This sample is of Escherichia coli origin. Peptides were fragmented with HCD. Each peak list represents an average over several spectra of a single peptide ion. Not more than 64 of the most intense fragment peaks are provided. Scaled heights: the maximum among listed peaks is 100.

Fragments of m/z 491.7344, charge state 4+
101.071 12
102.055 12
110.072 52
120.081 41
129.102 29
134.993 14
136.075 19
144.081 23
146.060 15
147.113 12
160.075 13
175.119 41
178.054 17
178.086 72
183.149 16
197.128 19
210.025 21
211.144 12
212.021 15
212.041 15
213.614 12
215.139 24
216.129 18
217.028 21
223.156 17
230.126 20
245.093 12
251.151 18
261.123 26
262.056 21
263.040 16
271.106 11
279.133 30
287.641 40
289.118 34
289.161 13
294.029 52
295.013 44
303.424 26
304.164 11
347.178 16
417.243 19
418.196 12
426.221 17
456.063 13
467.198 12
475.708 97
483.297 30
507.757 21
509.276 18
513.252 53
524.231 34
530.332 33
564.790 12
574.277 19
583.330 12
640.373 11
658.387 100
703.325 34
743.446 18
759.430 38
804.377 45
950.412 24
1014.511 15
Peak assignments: 175.119 y1 +R, 289.161 y2 +N, 426.221 y3 +H, 213.614 y3++, 513.252 y4 +S, 703.325 y5 +W(kyn), 804.377 y6 +T, 1014.511 y8 +PL, 507.757 y8++, 251.151 b2 +HI, 230.126 b4++ +AH, 574.277 b5 +D, 287.641 b5++, 418.196 b7++ +FN, 279.133 b7+++, 950.412 b8 +D, 475.708 b8++, 524.231 b9++ +P, 467.198 b8-NH3++, 223.156 a2, 183.149 internal PL-CO, 197.128 internal LT-H2O, 211.144 internal PL, 215.139 internal LT, 110.072 immonium H, 120.081 immonium F
First choice: HIAHDFNDPLTW(kyn)SHNR (secure, 99%)
PTMs: oxidation to kynurenine on W12
Intensity explained: 45%
Bond coverage: 12 of 15
Residues whose order the peaks leave open: H1-I2, A3-H4, F6-N7